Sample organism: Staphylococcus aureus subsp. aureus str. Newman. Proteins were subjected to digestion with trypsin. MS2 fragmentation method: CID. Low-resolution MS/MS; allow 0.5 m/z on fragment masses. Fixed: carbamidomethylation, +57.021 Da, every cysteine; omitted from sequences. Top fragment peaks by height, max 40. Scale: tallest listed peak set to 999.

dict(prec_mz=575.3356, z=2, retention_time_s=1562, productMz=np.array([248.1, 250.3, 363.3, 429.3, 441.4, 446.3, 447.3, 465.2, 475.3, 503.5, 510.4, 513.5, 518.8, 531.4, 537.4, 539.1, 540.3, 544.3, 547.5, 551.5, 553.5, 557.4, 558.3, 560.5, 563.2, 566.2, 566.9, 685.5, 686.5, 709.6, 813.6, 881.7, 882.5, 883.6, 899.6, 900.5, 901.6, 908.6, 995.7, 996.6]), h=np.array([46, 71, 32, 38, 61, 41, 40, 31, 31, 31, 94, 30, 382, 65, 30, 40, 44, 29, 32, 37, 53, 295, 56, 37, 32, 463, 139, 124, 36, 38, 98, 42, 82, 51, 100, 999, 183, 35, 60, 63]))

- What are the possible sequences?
  IK(+8)SQLMTANK(+8)
Confidence: secure, 99%

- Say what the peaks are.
  441.4 is y(4); 685.5 is y(6) +LM; 813.6 is y(7) +Q; 900.5 is y(8) +S; 518.8 is y(9)^2 +K(+8); 250.3 is b(2) +IK(+8); 709.6 is b(6); 881.7 is b(8) +TA; 995.7 is b(9) +N; 882.5 is y(8)-H2O; 560.5 is b(5)-H2O; 566.2 is precursor-H2O^2; 686.5 is y(6) isotope; 901.6 is y(8) isotope